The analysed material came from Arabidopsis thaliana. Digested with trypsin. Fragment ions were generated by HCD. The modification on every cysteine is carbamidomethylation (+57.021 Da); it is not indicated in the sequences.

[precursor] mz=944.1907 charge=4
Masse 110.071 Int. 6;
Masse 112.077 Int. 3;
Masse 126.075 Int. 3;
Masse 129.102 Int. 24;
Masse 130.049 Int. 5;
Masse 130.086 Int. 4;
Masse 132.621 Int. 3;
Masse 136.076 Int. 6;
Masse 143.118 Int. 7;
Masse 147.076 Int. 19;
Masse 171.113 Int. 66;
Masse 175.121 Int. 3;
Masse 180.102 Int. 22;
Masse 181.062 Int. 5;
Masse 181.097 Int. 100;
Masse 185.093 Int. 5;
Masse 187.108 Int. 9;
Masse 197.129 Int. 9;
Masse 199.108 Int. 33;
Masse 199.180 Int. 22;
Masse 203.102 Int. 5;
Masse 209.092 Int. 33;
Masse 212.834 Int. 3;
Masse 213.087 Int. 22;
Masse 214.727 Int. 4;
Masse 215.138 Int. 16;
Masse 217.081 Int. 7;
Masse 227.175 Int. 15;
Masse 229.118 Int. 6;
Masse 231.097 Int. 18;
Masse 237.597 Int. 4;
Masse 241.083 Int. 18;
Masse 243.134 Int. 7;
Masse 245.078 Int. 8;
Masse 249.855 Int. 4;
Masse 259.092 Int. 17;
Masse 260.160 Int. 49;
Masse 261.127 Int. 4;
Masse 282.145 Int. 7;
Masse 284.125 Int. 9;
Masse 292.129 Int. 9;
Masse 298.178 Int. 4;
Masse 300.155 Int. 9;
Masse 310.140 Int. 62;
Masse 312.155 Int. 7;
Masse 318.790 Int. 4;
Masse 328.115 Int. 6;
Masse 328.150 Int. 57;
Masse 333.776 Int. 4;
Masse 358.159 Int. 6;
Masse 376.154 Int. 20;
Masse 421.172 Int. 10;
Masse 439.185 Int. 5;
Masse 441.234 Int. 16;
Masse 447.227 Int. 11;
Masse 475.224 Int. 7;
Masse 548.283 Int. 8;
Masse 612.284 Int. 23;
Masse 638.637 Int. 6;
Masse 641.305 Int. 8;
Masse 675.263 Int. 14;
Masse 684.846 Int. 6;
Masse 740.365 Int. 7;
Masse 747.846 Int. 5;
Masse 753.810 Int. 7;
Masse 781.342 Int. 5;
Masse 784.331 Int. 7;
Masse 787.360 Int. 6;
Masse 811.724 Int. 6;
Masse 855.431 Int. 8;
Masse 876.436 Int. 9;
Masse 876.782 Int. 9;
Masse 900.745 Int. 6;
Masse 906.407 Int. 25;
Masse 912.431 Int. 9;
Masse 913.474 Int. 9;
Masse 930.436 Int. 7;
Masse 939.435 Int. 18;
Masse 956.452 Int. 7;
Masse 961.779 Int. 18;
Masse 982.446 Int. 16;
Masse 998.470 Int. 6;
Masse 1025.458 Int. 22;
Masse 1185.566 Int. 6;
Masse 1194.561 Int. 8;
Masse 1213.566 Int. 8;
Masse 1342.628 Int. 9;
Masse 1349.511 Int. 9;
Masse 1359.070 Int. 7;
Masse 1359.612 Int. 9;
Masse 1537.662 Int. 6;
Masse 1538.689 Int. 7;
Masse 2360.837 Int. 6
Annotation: 110.07: immonium H; 136.08: immonium Y; 147.08: y2+; 197.13: b2-CH4SO+; 260.16: y3+; 261.13: b2+; 282.15: internal AVE-H2O; 284.13: internal PAD; 300.16: internal AVE; 310.14: internal EPT-H2O; 312.16: b3-CH4SO+; 328.15: internal EPT; 358.16: internal VEE; 376.15: b3+; 441.23: internal PTEI; 447.23: a4+; 475.22: b4+; 548.28: b5-CH4SO+; 612.28: b5+; 675.26: b12++; 784.33: b7+; 906.41: b25+++; 939.44: b26+++; 982.45: b27+++; 1025.46: b28+++; 1349.51: b12+; 1537.66: b28++
Best candidate: LM(ox)DVHGDYSAEDVGVKVDRPADEMAVEEPTEIIGA
Confidence in the match: fairly confident, 90%
Competing matches: none found
Formula: C160H253N41O60S2
Theoretical neutral mass: 3772.7448 Da
Precursor error: -2.9 ppm
Backbone bonds with an ion: 12 of 34
Observed mass: 3772.734 Da
Order not shown by the fragments: L1-M2, G6-D7, Y8-D12, V13-A25, P29-I32, G34-A35